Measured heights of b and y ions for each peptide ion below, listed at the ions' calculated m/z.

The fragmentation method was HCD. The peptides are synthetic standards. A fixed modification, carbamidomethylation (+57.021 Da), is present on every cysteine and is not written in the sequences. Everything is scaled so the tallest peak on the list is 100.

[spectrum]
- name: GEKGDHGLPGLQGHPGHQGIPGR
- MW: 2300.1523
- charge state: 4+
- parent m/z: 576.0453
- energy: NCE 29
| mass/charge | Rel. Int. | Ion |
| ---: | ---: | ---: |
| 165.100 | 1.5 | y3²⁺ |
| 175.119 | 1.5 | y1 |
| 187.071 | 7.7 | b2 |
| 312.640 | 7.7 | b6²⁺ |
| 329.193 | 16.9 | y3 |
| 341.151 | 41.5 | b7²⁺ |
| 382.712 | 1.5 | y7²⁺ |
| 397.693 | 26.1 | b8²⁺ |
| 446.220 | 1.5 | b9²⁺ |
| 451.909 | 1.5 | y13³⁺ |
| 459.749 | 26.1 | y9²⁺ |
| 474.730 | 6.2 | b10²⁺ |
| 499.299 | 12.3 | y5 |
| 503.267 | 100.0 | y15³⁺ |
| 528.278 | 4.6 | y10²⁺ |
| 531.272 | 6.2 | b11²⁺ |
| 540.962 | 1.5 | y16³⁺ |
| 556.789 | 10.8 | y11²⁺ |
| 595.302 | 3.1 | b12²⁺ |
| 601.628 | 3.1 | b18³⁺ |
| 605.656 | 3.1 | y18³⁺ |
| 620.635 | 3.1 | b19³⁺ |
| 620.818 | 9.2 | y12²⁺ |
| 624.274 | 4.6 | b6 |
| 627.357 | 7.7 | y6 |
| 663.005 | 6.2 | y20³⁺ |
| 677.360 | 6.2 | y13²⁺ |
| 681.295 | 12.3 | b7 |
| 692.342 | 7.7 | b14²⁺ |
| 705.703 | 7.7 | y21³⁺ |
| 705.871 | 18.5 | y14²⁺ |
| 754.397 | 90.8 | y15²⁺ |
| 769.379 | 3.1 | b16²⁺ |
| 794.379 | 41.5 | b8 |
| 821.438 | 3.1 | y8 |
| 837.908 | 3.1 | b17²⁺ |
| 839.450 | 3.1 | y17²⁺ |
| 918.490 | 15.4 | y9 |
| 948.453 | 1.5 | b10 |
| 1061.537 | 3.1 | b11 |

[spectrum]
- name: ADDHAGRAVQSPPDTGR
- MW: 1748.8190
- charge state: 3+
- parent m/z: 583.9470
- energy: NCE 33
| mass/charge | Rel. Int. | Ion |
| ---: | ---: | ---: |
| 175.119 | 8.0 | y1 |
| 187.071 | 7.0 | b2 |
| 232.140 | 2.0 | y2 |
| 273.138 | 7.0 | y5²⁺ |
| 302.098 | 3.0 | b3 |
| 321.664 | 52.0 | y6²⁺ |
| 333.188 | 72.0 | y3 |
| 362.162 | 8.0 | b7²⁺ |
| 365.180 | 2.0 | y7²⁺ |
| 397.681 | 19.0 | b8²⁺ |
| 439.157 | 16.0 | b4 |
| 447.215 | 17.0 | b9²⁺ |
| 448.215 | 7.0 | y4 |
| 511.244 | 38.0 | b10²⁺ |
| 545.268 | 50.0 | y5 |
| 554.760 | 25.0 | b11²⁺ |
| 592.313 | 2.0 | y11²⁺ |
| 603.286 | 5.0 | b12²⁺ |
| 620.823 | 48.0 | y12²⁺ |
| 642.321 | 56.0 | y6 |
| 656.342 | 100.0 | y13²⁺ |
| 709.326 | 6.0 | b14²⁺ |
| 723.317 | 2.0 | b7 |
| 724.871 | 23.0 | y14²⁺ |
| 729.353 | 36.0 | y7 |
| 782.385 | 11.0 | y15²⁺ |
| 794.354 | 5.0 | b8 |
| 839.898 | 4.0 | y16²⁺ |
| 857.411 | 12.0 | y8 |
| 893.422 | 11.0 | b9 |
| 956.480 | 2.0 | y9 |
| 1021.481 | 6.0 | b10 |
| 1027.517 | 3.0 | y10 |
| 1108.513 | 10.0 | b11 |

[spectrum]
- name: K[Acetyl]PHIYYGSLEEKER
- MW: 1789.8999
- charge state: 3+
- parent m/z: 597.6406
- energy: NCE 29
| mass/charge | Rel. Int. | Ion |
| ---: | ---: | ---: |
| 175.119 | 18.8 | y1 |
| 216.632 | 4.2 | y3²⁺ |
| 268.166 | 37.5 | b2 |
| 281.153 | 8.3 | y4²⁺ |
| 304.162 | 10.4 | y2 |
| 341.190 | 4.2 | b5²⁺ |
| 345.674 | 8.3 | y5²⁺ |
| 402.217 | 27.1 | y6²⁺ |
| 405.224 | 16.7 | b3 |
| 422.721 | 2.1 | b6²⁺ |
| 432.257 | 27.1 | y3 |
| 445.733 | 18.8 | y7²⁺ |
| 451.232 | 8.3 | b7²⁺ |
| 474.243 | 18.8 | y8²⁺ |
| 494.748 | 10.4 | b8²⁺ |
| 518.309 | 18.8 | b4 |
| 551.290 | 2.1 | b9²⁺ |
| 555.775 | 16.7 | y9²⁺ |
| 561.299 | 60.4 | y4 |
| 637.307 | 41.7 | y10²⁺ |
| 681.372 | 31.3 | b5 |
| 690.342 | 100.0 | y5 |
| 693.849 | 33.3 | y11²⁺ |
| 762.378 | 72.9 | y12²⁺ |
| 803.426 | 25.0 | y6 |
| 808.901 | 4.2 | b13²⁺ |
| 810.904 | 33.3 | y13²⁺ |
| 844.435 | 10.4 | b6 |
| 890.458 | 14.6 | y7 |
| 901.457 | 22.9 | b7 |
| 947.479 | 33.3 | y8 |
| 988.489 | 41.7 | b8 |
| 1101.573 | 8.3 | b9 |
| 1110.543 | 14.6 | y9 |
| 1230.615 | 2.1 | b10 |
| 1273.606 | 20.8 | y10 |
| 1386.690 | 2.1 | y11 |

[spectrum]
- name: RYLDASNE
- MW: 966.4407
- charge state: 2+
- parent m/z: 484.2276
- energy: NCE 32
| mass/charge | Rel. Int. | Ion |
| ---: | ---: | ---: |
| 148.060 | 30.0 | y1 |
| 262.103 | 9.0 | y2 |
| 320.172 | 8.0 | b2 |
| 433.256 | 16.0 | b3 |
| 548.283 | 100.0 | b4 |
| 619.320 | 68.0 | b5 |
| 706.352 | 33.0 | b6 |
| 820.395 | 21.0 | b7 |

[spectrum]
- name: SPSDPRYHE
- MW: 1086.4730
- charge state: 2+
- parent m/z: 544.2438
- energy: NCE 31
| mass/charge | Rel. Int. | Ion |
| ---: | ---: | ---: |
| 148.060 | 5.8 | y1 |
| 185.092 | 21.7 | b2 |
| 285.119 | 5.8 | y2 |
| 351.172 | 23.2 | y5²⁺ |
| 387.151 | 26.1 | b4 |
| 452.201 | 4.3 | y7²⁺ |
| 470.717 | 24.6 | b8²⁺ |
| 500.728 | 50.7 | y8²⁺ |
| 701.337 | 100.0 | y5 |
| 816.363 | 5.8 | y6 |
| 903.396 | 14.5 | y7 |

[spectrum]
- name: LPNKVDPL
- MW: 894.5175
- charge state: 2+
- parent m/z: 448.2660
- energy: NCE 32
| mass/charge | Rel. Int. | Ion |
| ---: | ---: | ---: |
| 132.102 | 2.0 | y1 |
| 211.144 | 6.0 | b2 |
| 229.155 | 74.0 | y2 |
| 325.187 | 3.0 | b3 |
| 334.192 | 2.0 | b6²⁺ |
| 343.198 | 8.0 | y6²⁺ |
| 344.182 | 8.0 | y3 |
| 382.719 | 5.0 | b7²⁺ |
| 391.724 | 100.0 | y7²⁺ |
| 453.282 | 4.0 | b4 |
| 552.350 | 3.0 | b5 |
| 571.345 | 8.0 | y5 |
| 667.377 | 16.0 | b6 |
| 685.388 | 26.0 | y6 |
| 764.430 | 3.0 | b7 |
| 782.441 | 24.0 | y7 |